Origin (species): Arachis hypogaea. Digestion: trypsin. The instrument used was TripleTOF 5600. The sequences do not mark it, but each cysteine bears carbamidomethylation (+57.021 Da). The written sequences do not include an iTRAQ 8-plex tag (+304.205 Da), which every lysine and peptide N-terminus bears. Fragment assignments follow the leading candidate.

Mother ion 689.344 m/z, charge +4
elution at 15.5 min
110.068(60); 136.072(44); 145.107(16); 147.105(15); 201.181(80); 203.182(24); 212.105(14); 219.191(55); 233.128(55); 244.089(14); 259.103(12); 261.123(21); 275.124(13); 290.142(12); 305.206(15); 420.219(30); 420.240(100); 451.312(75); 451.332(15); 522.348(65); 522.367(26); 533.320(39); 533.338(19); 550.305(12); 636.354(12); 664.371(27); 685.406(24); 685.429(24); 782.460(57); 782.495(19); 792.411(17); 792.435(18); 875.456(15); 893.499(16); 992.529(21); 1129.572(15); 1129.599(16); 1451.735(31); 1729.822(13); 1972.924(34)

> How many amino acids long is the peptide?
18 amino acid residues.

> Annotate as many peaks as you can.
233.13  internal PY-CO
261.12  internal PY
275.12  internal HH
420.24  b1
451.31  y1
522.35  y2
533.32  b2
664.37  b3
685.43  y3
782.46  y4
792.41  b4
875.46  b5-H2O
992.53  b6
1129.60  b7
1451.74  b10
1729.82  b12
1972.92  b14

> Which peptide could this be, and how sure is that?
{"DIMQTVHHNAYDQDPYAK": "secure"}

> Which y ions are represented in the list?
y1, y2, y3 and y4.

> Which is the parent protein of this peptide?
Protein argonaute (Ahy_A05g022602, A0A445D151), residues 541 to 558 (not unique: other genes encoding it, 1).

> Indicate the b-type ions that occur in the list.
b1, b2, b3, b4, b6, b7, b10, b12 and b14.